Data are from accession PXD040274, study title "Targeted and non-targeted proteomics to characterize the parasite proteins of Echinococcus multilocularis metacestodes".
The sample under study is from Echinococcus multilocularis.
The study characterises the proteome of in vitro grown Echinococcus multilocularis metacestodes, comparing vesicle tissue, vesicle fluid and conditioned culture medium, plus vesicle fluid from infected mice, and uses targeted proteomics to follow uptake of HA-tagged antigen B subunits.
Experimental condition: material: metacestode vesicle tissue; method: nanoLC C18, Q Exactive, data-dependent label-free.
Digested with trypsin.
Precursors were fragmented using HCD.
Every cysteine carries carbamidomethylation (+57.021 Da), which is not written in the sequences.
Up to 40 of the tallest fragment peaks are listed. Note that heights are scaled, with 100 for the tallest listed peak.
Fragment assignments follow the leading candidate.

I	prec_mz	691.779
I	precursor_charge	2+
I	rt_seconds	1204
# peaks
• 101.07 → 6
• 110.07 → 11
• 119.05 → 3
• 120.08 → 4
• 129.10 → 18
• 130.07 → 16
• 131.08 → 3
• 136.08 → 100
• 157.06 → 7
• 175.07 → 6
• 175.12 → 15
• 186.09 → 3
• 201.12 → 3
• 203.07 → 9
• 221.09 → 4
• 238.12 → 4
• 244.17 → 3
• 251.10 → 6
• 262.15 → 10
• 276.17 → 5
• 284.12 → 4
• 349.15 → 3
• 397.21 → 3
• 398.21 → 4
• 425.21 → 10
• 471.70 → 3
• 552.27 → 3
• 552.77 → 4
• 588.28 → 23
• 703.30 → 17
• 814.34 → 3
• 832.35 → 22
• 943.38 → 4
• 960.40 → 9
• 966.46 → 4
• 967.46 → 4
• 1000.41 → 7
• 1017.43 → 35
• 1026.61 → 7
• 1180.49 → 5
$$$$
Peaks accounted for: 175.12 = y1 +R; 262.15 = y2 +S; 425.21 = y3 +Y; 588.28 = y4 +Y; 703.30 = y5 +D; 832.35 = y6 +E; 960.40 = y7 +Q; 1017.43 = y8 +G; 1180.49 = y9 +Y; 203.07 = b2 +SD; 814.34 = y6-H2O; 943.38 = y7-NH3; 471.70 = y7-H2O^2; 1000.41 = y8-NH3; 175.07 = a2; 186.09 = GQ internal; 221.09 = YG internal; 251.10 = YS internal; 349.15 = YGQ internal; 101.07 = imm Q; 136.08 = imm Y
Best candidate: SDYGQEDYYSR [99%]
Monoisotopic mass: 1381.5422 Da
Matched intensity: 73%
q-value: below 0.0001
Protein: Galactose-1-phosphate uridylyltransferase (EmuJ_000689300, A0A068Y818)
Residues: 208-218